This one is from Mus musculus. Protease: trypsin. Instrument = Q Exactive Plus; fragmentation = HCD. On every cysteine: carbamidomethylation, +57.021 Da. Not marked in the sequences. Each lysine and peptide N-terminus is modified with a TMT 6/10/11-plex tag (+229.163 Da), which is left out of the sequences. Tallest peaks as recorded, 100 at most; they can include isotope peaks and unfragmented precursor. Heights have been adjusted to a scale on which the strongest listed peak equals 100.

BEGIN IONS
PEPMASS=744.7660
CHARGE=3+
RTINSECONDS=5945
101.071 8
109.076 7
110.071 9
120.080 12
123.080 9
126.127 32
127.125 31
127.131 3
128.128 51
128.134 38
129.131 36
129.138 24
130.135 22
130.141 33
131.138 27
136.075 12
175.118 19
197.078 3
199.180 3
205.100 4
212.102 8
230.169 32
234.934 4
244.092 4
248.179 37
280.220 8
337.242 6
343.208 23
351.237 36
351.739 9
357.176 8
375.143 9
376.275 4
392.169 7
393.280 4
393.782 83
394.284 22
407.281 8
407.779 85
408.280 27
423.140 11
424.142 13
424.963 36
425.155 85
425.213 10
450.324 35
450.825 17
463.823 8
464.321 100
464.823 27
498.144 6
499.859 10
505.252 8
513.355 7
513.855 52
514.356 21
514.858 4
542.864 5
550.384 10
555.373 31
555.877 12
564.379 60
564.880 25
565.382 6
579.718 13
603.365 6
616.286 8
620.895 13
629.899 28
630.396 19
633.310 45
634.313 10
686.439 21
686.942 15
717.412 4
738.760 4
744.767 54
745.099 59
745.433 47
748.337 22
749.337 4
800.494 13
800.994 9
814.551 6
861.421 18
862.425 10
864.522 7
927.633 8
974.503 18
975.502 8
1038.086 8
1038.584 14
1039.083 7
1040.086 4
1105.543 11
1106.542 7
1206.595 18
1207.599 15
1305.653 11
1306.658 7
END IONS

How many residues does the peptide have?
A total of 15 residues.

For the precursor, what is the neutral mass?
2231.276 Da = 3 × (m/z − 1.00728).

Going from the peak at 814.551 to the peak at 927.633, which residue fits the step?
The gap comes to 113.082. The residue that fits is leucine or isoleucine (L/I), residue mass 113.084.

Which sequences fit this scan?
  KNLLVTMLIDQLCGR (confidence 99%)

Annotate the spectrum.
464.321 is b4++; 407.779 is b3++; 564.379 is b6++; 745.099 is precursor+++ isotope; 744.767 is precursor+++; 513.855 is b5++; 128.128 is reporter ion; 745.433 is precursor+++ 2nd isotope; 633.310 is y5+; 128.134 is reporter ion; 129.131 is reporter ion; 351.237 is b2++; 130.141 is reporter ion; 230.169 is cleaved tag; 126.127 is reporter ion; 555.373 is b6-H2O++; 127.125 is reporter ion; 629.899 is b7++; 408.280 is b3++ isotope; 131.138 is reporter ion; 464.823 is b4++ isotope; 564.880 is b6++ isotope; 129.138 is reporter ion; 748.337 is y6+; 130.135 is reporter ion; 514.356 is b5++ isotope; 686.439 is b8++; 630.396 is b7++ isotope; 175.118 is y1+; 974.503 is y8+; 861.421 is y7+; 1206.595 is y10+; 1207.599 is y10+ isotope; 686.942 is b8++ isotope; 800.494 is b10++; 620.895 is b7-H2O++; 555.877 is b6-H2O++ isotope; 1105.543 is y9+; 1305.653 is y11+; 862.425 is y7+ isotope; 634.313 is y5+ isotope; 375.143 is y3-NH3+; 800.994 is b10++ isotope; 351.739 is b2++ isotope; 357.176 is int(IDQ); 616.286 is y5-NH3+; 505.252 is y4+; 927.633 is b4+; 975.502 is y8+ isotope; 101.071 is Q immonium; 864.522 is b11++; 1306.658 is y11+ isotope; 1106.542 is y9+ isotope; 392.169 is y3+; 565.382 is b6++ 2nd isotope; 814.551 is b3+; 514.858 is b5++ 2nd isotope; 738.760 is precursor-H2O+++; 749.337 is y6+ isotope; 244.092 is int(DQ); 127.131 is reporter ion

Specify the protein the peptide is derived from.
Acetyl-CoA carboxylase 1 (Acaca, Q5SWU9), residues 1036 to 1050.

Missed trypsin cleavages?
The missed-cleavage count is 1, with no cut after K1.

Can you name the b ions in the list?
b2, b3, b4, b5, b6, b7, b8, b10 and b11.